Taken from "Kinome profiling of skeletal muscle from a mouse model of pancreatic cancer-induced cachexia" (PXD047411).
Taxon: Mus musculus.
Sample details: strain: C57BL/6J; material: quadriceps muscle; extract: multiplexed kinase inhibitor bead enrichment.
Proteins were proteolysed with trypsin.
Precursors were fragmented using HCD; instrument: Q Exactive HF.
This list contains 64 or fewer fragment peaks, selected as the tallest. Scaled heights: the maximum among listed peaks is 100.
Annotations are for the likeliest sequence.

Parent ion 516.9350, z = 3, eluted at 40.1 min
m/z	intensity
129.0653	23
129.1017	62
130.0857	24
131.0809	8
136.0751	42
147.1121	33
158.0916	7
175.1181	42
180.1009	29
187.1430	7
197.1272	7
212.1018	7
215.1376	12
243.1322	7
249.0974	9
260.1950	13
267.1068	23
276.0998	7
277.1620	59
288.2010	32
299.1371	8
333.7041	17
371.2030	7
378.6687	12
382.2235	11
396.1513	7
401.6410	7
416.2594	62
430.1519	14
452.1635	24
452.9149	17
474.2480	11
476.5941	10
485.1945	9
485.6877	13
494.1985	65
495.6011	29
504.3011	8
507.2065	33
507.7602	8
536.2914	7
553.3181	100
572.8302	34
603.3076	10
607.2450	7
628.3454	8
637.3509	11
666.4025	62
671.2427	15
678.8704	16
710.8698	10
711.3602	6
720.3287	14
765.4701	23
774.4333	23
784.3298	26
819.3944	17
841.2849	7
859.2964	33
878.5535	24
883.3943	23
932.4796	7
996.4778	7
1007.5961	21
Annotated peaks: 175.1181 y1 | 288.2010 y2 | 416.2594 y3 | 553.3181 y4 | 277.1620 y4^2 | 666.4025 y5 | 333.7041 y5^2 | 765.4701 y6 | 878.5535 y7 | 1007.5961 y8 | 504.3011 y8^2 | 572.8302 y9^2 | 637.3509 y10^2 | 710.8698 y11^2 | 474.2480 y11^3 | 129.0653 b2 | 276.0998 b3 | 671.2427 b6 | 784.3298 b7 | 883.3943 b8 | 996.4778 b9 | 158.0916 y1-NH3 | 536.2914 y4-NH3 | 628.3454 y10-H2O^2 | 678.8704 y11-CH4SO^2 | 212.1018 b3-CH4SO | 607.2450 b6-CH4SO | 720.3287 b7-CH4SO | 819.3944 b8-CH4SO | 932.4796 b9-CH4SO | 495.6011 parent-CH4SO^3 | 215.1376 EL-CO internal | 243.1322 EL internal | 249.0974 EH-H2O internal | 267.1068 EH internal | 396.1513 EHE internal
Peptide: GAM(ox)EHELVLHQLR [0.99]
Precursor error: -3.0 ppm
Intensity explained: 59%
Backbone bonds with an ion: 11 of 12
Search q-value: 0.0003
Residues the ladder does not order: G1-A2